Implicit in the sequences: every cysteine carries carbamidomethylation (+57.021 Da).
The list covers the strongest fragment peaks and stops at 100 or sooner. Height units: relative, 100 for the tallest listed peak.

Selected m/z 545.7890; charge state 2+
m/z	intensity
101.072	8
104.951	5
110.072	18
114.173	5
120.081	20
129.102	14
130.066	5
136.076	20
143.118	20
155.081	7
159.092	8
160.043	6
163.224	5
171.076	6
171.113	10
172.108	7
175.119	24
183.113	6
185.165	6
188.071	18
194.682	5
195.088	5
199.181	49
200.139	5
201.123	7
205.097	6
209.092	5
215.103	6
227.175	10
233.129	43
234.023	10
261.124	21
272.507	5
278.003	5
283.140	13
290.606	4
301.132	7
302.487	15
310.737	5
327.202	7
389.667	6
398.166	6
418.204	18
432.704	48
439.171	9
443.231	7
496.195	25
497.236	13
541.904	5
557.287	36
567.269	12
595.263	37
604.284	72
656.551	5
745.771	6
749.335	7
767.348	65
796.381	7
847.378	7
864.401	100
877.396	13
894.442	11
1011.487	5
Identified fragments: 175.119 -> y1 +R; 418.204 -> y3 +NE; 604.284 -> y4 +W; 767.348 -> y5 +Y; 864.401 -> y6 +P; 432.704 -> y6^2; 227.175 -> b2 +LL; 749.335 -> y5-18; 847.378 -> y6-17; 199.181 -> a2; 233.129 -> int(PY-28); 261.124 -> int(PY); 301.132 -> int(WN); 136.076 -> immonium Y; 159.092 -> immonium W
Match: LLPYWNER - firm, 99%
Molecular formula: C52H75N13O13
Theoretical neutral mass: 1089.5607 Da
Error: +2.5 ppm
Explained intensity: 51%
Cleavages seen: 5 of 7
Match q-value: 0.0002
Residues the ladder does not order: N6-E7

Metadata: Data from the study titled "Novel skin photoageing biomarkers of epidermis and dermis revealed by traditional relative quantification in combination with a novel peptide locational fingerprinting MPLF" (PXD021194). The sample material stems from Homo sapiens. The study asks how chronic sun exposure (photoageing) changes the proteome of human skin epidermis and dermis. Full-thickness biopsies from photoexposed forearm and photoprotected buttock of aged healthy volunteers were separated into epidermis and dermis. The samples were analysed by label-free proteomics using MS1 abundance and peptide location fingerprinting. Cleavage enzyme: trypsin. What were the spectra measured on? Q Exactive.